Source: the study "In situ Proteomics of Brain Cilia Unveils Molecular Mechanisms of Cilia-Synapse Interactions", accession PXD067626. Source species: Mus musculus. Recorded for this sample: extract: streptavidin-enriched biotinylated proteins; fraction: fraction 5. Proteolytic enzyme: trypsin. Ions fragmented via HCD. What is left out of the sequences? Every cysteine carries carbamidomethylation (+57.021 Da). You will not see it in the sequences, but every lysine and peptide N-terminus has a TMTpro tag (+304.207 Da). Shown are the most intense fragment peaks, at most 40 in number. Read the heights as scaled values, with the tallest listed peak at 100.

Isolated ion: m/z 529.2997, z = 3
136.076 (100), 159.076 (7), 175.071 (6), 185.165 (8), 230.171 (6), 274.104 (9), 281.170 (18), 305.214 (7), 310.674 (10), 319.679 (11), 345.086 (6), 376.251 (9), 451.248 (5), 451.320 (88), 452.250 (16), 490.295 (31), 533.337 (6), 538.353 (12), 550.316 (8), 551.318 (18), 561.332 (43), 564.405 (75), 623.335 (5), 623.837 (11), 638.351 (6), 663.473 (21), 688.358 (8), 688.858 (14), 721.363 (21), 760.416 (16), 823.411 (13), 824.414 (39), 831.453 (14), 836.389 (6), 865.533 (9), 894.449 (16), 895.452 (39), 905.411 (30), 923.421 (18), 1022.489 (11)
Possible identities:
1. ANACN(deam)SVIK, 0.99
Modifications: deamidation on N5
Calculated mass: 1584.8791 Da
Share of listed intensity explained: 47%
Bonds covered: 8 of 8
From protein: Sarcoplasmic/endoplasmic reticulum calcium ATPase 2 (Atp2a2, O55143)
Measured neutral mass: 1584.877 Da
Residues whose order the peaks leave open: none
What each peak is:
  305.21 whole tag
  376.25 b1
  451.32 y1
  490.30 b2
  533.34 a3
  561.33 b3
  564.41 y2
  663.47 y3
  721.36 b4
  836.39 b5
  865.53 y5
  905.41 b6-H2O
  923.42 b6
  1022.49 b7